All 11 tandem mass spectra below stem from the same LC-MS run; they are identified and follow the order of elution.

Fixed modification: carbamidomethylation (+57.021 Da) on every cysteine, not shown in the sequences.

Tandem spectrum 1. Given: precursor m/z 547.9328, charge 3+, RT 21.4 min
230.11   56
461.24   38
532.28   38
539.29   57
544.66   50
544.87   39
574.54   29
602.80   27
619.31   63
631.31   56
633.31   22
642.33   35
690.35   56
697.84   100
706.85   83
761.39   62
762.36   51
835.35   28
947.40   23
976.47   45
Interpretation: TQELGHSQAASASAQR (prob. 99%)
Molecular formula: C65H108N24O26
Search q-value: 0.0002
Residues whose order the peaks leave open: T1-Q2, L4-H6, S7-Q8, S13-R16
Peaks accounted for: 697.84 y14-H2O++, 706.85 y14++, 619.31 y6+, 761.39 y8+, 690.35 y7+, 230.11 b2+, 762.36 y15-NH3++, 976.47 y10+, 532.28 y5+, 461.24 y4+, 642.33 y13++

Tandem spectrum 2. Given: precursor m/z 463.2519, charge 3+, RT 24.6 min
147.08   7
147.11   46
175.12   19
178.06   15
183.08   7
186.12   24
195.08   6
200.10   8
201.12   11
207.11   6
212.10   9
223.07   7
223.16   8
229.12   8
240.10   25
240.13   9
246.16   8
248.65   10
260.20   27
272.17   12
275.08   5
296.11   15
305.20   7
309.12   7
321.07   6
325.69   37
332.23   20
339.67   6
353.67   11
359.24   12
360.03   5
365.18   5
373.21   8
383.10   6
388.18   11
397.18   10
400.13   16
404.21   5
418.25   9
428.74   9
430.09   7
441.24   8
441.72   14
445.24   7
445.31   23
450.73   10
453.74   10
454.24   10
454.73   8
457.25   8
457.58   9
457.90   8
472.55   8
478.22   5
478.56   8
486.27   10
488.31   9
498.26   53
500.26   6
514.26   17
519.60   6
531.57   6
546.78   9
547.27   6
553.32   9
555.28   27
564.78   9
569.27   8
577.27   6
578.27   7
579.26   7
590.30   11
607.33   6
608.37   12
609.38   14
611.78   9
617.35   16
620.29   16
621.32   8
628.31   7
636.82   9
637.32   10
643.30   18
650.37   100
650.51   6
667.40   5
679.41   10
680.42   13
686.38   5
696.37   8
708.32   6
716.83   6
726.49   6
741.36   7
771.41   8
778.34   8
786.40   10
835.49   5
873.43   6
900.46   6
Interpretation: VREEEKEVELK (prob. 99%)
Molecular formula: C59H102N16O22
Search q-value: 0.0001
Residues whose order the peaks leave open: V1-E4
Peaks accounted for: 147.11 y1+, 260.20 y2+, 643.30 b5+, 514.26 b4+, 617.35 y5+, 441.72 b7-H2O++, 486.27 a4+, 450.73 b7++, 488.31 y4+, 564.78 b9++, 457.58 prec-NH3+++, 428.74 y7-H2O++, 457.25 prec-H2O+++, 771.41 b6+, 621.32 b10++, 500.26 b8++

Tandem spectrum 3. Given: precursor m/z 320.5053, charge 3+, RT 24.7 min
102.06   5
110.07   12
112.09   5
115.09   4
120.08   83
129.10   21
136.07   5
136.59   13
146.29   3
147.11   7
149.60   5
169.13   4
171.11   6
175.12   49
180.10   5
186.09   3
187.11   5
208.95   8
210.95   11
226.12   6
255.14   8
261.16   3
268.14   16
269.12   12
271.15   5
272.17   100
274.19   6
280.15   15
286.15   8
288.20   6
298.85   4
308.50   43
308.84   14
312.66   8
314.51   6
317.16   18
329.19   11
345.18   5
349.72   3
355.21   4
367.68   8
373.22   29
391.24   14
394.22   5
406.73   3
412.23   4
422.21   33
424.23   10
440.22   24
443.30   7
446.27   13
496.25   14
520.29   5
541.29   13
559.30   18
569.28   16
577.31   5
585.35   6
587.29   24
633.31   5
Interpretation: ERPGFTPR (prob. 99%)
Molecular formula: C42H66N14O12
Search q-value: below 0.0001
Residues whose order the peaks leave open: E1-R2
Peaks accounted for: 272.17 y2+, 120.08 immonium F, 175.12 y1+, 422.21 b4-H2O+, 373.22 y3+, 587.29 b5+, 440.22 b4+, 559.30 y5-H2O+, 268.14 b2-H2O+, 569.28 b5-H2O+, 280.15 y5-H2O++, 136.59 y2++, 269.12 b2-NH3+, 255.14 y2-NH3+, 286.15 b2+, 314.51 prec-H2O+++, 112.09 immonium R-NH3, 520.29 y4+, 577.31 y5+, 187.11 y3++, 102.06 a1+, 412.23 a4+

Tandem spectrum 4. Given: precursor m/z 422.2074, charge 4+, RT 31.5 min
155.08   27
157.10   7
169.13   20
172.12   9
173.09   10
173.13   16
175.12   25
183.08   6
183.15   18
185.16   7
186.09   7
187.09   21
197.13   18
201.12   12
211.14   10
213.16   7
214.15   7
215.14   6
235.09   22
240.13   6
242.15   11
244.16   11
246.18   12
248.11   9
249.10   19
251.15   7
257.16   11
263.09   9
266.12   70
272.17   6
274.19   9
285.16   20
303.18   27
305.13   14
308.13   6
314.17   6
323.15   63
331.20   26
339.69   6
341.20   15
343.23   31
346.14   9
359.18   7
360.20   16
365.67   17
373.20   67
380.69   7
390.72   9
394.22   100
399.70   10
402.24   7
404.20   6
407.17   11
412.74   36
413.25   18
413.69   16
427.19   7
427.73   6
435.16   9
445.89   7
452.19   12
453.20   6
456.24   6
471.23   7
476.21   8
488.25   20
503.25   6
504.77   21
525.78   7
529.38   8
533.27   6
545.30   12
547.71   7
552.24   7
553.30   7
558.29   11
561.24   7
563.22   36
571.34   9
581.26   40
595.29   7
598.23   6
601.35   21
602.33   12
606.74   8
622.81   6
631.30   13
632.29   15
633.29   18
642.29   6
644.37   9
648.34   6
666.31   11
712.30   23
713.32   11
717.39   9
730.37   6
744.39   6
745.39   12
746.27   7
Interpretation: EADHQPPGHCTLPVK (prob. 90%)
Molecular formula: C72H112N22O23S
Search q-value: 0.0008
Residues whose order the peaks leave open: E1-Q5, C10-L12, V14-K15
Peaks accounted for: 563.22 b5-H2O+, 343.23 y3+, 712.30 b13-NH3++, 504.77 y9++, 246.18 y2+, 173.09 a2+, 172.12 y3++, 717.39 y6+, 435.16 b4-H2O+, 476.21 b9-H2O++, 606.74 b11-H2O++, 553.30 y10++, 183.08 b2-H2O+, 427.73 y7++, 456.24 y8++

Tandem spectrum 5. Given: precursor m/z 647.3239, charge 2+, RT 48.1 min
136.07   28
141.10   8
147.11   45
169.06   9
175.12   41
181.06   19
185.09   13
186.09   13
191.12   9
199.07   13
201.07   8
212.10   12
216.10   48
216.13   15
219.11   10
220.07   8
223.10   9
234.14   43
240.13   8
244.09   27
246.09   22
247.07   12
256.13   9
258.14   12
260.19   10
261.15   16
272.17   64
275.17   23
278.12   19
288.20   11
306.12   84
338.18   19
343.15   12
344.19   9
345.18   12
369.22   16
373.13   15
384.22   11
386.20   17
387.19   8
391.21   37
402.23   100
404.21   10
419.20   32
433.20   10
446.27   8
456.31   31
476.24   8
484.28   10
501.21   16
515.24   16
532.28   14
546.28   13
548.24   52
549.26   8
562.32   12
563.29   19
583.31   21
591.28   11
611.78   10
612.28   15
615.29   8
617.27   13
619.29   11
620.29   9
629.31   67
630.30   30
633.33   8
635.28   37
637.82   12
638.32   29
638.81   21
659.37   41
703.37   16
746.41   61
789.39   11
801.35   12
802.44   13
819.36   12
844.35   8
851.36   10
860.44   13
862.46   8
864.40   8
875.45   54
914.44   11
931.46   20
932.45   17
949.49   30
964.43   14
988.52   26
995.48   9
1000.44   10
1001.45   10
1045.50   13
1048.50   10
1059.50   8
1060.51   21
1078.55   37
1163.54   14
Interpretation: [-17.0265]-QGHLESPSLQSK (prob. 99%)
Molecular formula: C55H88N16O20
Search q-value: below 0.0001
Residues whose order the peaks leave open: Q1-G2
Peaks accounted for: 306.12 b3+, 746.41 y7+, 875.45 y8+, 548.24 b5+, 147.11 y1+, 234.14 y2+, 659.37 y6+, 391.21 a4+, 635.28 b6+, 419.20 b4+, 638.32 prec-H2O++, 988.52 y9+, 638.81 prec-NH3++, 1060.51 b10+, 278.12 a3+, 563.29 y10++, 932.45 b9+, 216.13 y2-H2O+, 617.27 b6-H2O+, 801.35 b8-H2O+, 562.32 y5+, 345.18 y3-NH3+, 819.36 b8+, 914.44 b9-H2O+, 344.19 y3-H2O+, 169.06 b2+

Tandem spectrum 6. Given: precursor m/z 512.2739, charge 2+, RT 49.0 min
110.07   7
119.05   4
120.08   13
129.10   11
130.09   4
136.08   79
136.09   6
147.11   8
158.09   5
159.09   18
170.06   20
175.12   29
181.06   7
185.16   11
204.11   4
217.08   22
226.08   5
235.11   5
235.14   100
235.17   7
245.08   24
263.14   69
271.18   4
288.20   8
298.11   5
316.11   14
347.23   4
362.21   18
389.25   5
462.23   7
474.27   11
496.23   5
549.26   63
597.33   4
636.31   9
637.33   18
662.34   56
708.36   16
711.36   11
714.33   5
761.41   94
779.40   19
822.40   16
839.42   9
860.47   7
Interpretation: YVVISTADR (prob. 99%)
Molecular formula: C45H74N12O15
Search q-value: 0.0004
Residues whose order the peaks leave open: T6-D8
Peaks accounted for: 235.14 a2+, 761.41 y7+, 136.08 immonium Y, 263.14 b2+, 549.26 y5+, 662.34 y6+, 175.12 y1+, 362.21 b3+, 462.23 y4+, 860.47 y8+, 158.09 y1-NH3+
Probably mixed in: DEAAYGELR, charge 2, m/z 512.24; its peaks: 245.08 b2+, 288.20 y2+, 316.11 b3+, 474.27 y4+, 637.33 y5+, 708.36 y6+, 779.40 y7+

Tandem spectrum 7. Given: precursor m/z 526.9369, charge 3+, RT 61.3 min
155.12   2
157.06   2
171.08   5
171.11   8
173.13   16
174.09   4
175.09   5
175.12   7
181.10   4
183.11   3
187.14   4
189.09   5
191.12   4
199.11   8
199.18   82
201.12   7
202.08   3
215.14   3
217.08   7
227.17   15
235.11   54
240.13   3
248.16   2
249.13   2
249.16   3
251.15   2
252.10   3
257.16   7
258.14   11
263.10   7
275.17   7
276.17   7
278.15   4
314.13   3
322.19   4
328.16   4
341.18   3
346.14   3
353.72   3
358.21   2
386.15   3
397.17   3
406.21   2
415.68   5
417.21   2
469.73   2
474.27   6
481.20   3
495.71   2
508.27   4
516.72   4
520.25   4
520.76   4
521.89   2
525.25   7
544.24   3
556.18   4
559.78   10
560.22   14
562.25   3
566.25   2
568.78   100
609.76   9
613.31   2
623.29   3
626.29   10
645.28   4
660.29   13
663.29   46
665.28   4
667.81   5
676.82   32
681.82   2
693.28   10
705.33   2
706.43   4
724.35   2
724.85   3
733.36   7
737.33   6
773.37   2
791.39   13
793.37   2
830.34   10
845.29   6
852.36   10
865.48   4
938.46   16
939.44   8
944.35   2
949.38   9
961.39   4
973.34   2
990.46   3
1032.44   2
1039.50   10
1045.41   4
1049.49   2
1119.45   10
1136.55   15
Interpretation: LITDPTFKPCQMK (prob. 99%)
Molecular formula: C70H115N17O20S2
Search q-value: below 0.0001
Residues whose order the peaks leave open: M12-K13
Peaks accounted for: 568.78 y9++, 199.18 a2+, 663.29 y5+, 676.82 y11++, 938.46 y7+, 227.17 b2+, 1136.55 y9+, 791.39 y6+, 1039.50 y8+, 626.29 y10++, 559.78 y9-H2O++, 199.11 int PT, 171.11 int PT-CO, 733.36 y12++, 276.17 int FK, 474.27 int PTFK, 667.81 y11-H2O++, 181.10 int PT-H2O, 187.14 int IT-CO, 278.15 y2+, 215.14 int IT, 314.13 int TDP, 386.15 int PCQ, 724.85 y12-NH3++, 566.25 y4+, 724.35 y12-H2O++, 406.21 y3+, 469.73 y7++
Probably mixed in: NSDNDWFR, charge 2, m/z 527.22; its peaks: 175.12 y1+, 202.08 b2+, 322.19 y2+, 508.27 y3+, 623.29 y4+, 737.33 y5+, 852.36 y6+

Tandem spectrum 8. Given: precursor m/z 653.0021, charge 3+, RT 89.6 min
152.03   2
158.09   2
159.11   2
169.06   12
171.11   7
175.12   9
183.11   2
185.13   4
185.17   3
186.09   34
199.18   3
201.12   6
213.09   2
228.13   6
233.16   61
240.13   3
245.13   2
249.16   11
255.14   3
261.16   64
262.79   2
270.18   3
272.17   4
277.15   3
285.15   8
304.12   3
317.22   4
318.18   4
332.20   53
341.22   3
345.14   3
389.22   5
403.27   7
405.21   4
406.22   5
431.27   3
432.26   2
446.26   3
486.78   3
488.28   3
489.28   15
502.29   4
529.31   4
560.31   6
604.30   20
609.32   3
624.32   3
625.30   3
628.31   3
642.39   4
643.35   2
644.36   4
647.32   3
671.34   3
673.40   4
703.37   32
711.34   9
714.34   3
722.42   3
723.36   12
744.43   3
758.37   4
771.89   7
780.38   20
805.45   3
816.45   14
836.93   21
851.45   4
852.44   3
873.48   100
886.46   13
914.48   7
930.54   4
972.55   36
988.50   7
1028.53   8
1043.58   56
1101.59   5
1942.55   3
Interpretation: GQVLNSQELHELYEGLK (prob. 99%)
Molecular formula: C86H137N23O29
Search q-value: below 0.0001
Residues whose order the peaks leave open: G1-Q2, S6-E8, E11-L12, G15-K17
Peaks accounted for: 186.09 b2+, 836.93 y14++, 780.38 y13++, 886.46 y15++, 169.06 b2-NH3+, 723.36 y12++, 285.15 b3+, 988.50 y8+, 1101.59 y9+, 317.22 y3+, 851.45 y7+, 609.32 y5+, 345.14 int SQE, 446.26 y4+, 671.34 y11-NH3++, 341.22 int QVL, 647.32 prec-NH3+++, 158.09 a2+, 159.11 y3++
Probably mixed in: FLAVGLVDNTVR, charge 2, m/z 652.37; its peaks: 175.12 y1+, 261.16 b2+, 332.20 b3+, 488.28 b5+, 489.28 y4+, 604.30 y5+, 703.37 y6+, 816.45 y7+, 873.48 y8+, 972.55 y9+, 1043.58 y10+

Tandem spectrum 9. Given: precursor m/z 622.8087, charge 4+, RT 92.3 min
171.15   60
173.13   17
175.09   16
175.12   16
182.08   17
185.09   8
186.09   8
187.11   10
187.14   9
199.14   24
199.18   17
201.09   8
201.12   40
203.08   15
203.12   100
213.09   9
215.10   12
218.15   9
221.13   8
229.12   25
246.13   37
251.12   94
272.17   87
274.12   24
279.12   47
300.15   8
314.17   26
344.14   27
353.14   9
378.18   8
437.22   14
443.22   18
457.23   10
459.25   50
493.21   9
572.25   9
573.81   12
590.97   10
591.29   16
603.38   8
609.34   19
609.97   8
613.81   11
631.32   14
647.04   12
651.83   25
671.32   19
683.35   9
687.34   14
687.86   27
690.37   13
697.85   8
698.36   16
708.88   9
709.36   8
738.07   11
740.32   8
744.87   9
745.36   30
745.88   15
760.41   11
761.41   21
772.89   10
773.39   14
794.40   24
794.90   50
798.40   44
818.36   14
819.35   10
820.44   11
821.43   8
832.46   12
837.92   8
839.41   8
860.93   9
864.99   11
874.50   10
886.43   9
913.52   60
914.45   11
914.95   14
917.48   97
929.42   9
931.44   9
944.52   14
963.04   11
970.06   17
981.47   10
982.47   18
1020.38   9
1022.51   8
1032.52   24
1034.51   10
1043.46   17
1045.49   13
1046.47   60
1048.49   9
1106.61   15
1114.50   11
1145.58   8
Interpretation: EALFSLGPEELGSLEDKDKPDAK (prob. 90%)
Molecular formula: C109H174N26O40
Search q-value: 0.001
Residues whose order the peaks leave open: E1-A2, F4-L6, P8-E9, E10-L11, G12-D21, A22-K23
Peaks accounted for: 201.12 y2-NH3+, 314.17 b3+, 651.83 y12++, 914.95 y17++ M+1, 773.39 y14++ M+1, 914.45 y17++, 590.97 y16+++, 772.89 y14++, 218.15 y2+, 201.09 b2+, 609.97 y17+++
Probably mixed in: FMVDIDLDPGCTLNKK, charge 3, m/z 622.64; its peaks: 279.12 b2+, 378.18 b3+, 493.21 b4+, 603.38 y5+, 917.48 y8+

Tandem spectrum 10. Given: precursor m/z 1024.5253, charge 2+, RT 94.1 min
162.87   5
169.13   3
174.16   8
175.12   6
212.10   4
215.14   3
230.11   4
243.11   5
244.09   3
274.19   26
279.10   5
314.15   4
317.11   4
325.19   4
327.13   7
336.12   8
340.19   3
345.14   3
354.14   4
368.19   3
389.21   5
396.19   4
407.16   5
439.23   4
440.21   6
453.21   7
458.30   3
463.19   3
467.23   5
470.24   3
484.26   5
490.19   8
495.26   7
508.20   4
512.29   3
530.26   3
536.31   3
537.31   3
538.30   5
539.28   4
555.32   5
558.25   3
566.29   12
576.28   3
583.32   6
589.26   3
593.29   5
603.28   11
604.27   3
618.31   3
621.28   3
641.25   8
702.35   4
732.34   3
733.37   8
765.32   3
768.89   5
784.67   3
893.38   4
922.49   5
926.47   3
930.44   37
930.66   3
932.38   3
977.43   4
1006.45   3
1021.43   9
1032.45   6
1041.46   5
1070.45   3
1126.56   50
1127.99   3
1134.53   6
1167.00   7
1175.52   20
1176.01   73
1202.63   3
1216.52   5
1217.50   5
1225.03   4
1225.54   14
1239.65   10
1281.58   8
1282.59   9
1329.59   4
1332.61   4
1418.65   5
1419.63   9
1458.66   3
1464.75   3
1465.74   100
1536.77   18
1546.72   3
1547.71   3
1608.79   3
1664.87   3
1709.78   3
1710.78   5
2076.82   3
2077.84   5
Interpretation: GIVNGAAPELPVPTGGPMAGSR (prob. 90%)
Molecular formula: C88H146N26O28S
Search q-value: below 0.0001
Residues whose order the peaks leave open: G1-A6, P8-E9, P11-V12, P13-T14, P17-S21
Peaks accounted for: 1465.74 y15+, 1126.56 y12+, 930.44 y10+, 1536.77 y16+, 566.29 b7-NH3+, 1239.65 y13+, 733.37 y15++, 495.26 b6-NH3+, 175.12 y1+, 583.32 b7+, 922.49 b10+, 555.32 a7+, 768.89 y16++, 243.11 int NGA, 314.15 int NGAA, 212.10 int GGP, 732.34 y8+, 512.29 b6+, 340.19 int PEL, 536.31 int PELPV, 618.31 y6+
Probably mixed in: YDGATIVPGDQGADYQHFIQQCTDDVR, charge 3, m/z 1023.79; its peaks: 274.19 y2+, 279.10 b2+, 336.12 b3+, 389.21 y3+, 407.16 b4+, 508.20 b5+, 621.28 b6+, 765.32 y6+, 893.38 y7+, 1021.43 y8+, 1281.58 y10+, 1418.65 y11+

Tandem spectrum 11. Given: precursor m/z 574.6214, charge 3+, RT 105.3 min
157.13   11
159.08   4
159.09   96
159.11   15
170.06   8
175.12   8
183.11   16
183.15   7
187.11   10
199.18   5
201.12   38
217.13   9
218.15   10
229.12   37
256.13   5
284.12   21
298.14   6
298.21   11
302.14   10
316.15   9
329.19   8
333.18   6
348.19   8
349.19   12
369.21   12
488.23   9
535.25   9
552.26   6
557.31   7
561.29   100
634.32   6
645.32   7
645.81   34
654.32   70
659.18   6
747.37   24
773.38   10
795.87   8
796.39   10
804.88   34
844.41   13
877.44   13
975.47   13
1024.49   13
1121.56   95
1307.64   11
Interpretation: IDSVWPFDKVADAMK (prob. 99%)
Molecular formula: C79H120N18O23S
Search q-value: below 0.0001
Residues whose order the peaks leave open: I1-D2, P6-F7, D8-K9, A11-D12, A13-K15
Peaks accounted for: 561.29 y10++, 159.09 immonium W, 1121.56 y10+, 654.32 y11++, 201.12 a2+, 229.12 b2+, 645.81 y11-NH3++, 747.37 y13++, 159.11 int SV-CO, 877.44 y8+, 349.19 y3+, 1307.64 y11+, 187.11 int SV, 316.15 b3+, 535.25 y5+, 645.32 y11-H2O++, 298.14 b3-H2O+, 634.32 y6+

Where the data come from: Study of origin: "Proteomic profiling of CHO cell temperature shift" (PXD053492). Sample origin: Cricetulus griseus. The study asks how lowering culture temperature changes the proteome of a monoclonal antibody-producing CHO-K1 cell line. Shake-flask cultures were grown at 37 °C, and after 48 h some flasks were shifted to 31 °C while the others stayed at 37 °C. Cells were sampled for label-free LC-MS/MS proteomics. Enzymatic digestion was performed using trypsin. Instrument used: Orbitrap Eclipse. Fragmentation used: HCD.